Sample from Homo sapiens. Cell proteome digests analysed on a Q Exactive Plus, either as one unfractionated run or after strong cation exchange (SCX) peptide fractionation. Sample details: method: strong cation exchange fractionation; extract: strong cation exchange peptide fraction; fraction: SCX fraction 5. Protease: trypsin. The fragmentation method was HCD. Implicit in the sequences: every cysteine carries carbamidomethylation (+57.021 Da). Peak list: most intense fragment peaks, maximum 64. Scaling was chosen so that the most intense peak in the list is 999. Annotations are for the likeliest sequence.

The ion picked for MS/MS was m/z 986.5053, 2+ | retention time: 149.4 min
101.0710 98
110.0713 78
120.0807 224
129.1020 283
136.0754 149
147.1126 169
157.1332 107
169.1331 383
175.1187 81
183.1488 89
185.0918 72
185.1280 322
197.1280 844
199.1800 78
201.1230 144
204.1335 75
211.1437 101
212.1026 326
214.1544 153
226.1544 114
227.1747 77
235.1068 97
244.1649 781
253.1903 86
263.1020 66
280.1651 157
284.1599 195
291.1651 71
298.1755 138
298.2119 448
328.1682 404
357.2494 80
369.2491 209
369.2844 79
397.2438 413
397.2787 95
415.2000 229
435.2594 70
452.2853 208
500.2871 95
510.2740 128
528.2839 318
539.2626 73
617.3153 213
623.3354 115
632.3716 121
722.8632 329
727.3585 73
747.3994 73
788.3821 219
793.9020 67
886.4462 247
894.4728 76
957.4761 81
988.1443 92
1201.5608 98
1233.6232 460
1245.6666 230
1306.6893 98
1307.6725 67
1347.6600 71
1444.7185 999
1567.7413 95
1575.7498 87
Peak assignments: {"147.1126": "y1", "244.1649": "y2", "357.2494": "y3", "632.3716": "y5", "747.3994": "y6", "894.4728": "y7", "1233.6232": "y11", "617.3153": "y11^2", "1347.6600": "y12", "1444.7185": "y13", "722.8632": "y13^2", "1575.7498": "y14", "788.3821": "y14^2", "886.4462": "y16^2", "201.1230": "b2", "298.1755": "b3", "397.2438": "b4", "528.2839": "b5", "129.1020": "y1-H2O", "226.1544": "y2-H2O", "280.1651": "b3-H2O", "510.2740": "b5-H2O", "369.2491": "a4", "500.2871": "a5", "169.1331": "int(PV-CO)", "183.1488": "int(LP-CO)", "185.0918": "int(SP)", "197.1280": "int(PV)", "211.1437": "int(LP)", "212.1026": "int(PN)", "235.1068": "int(FD-CO)", "263.1020": "int(FD)", "284.1599": "int(SPV)", "328.1682": "int(PVM)", "415.2000": "int(SPVM)", "539.2626": "int(PVMPN)", "101.0710": "imm(Q)", "120.0807": "imm(F)"}
Likeliest peptide: LSPVMPNPGNAFDQFLPK
Chance of being right: 99%
Modifications: none
Chemical formula: C91H138N22O25S
Precursor mass error: +1.8 ppm
Bond coverage: 12 of 17
Species: Homo sapiens
Precursor neutral mass: 1970.996 Da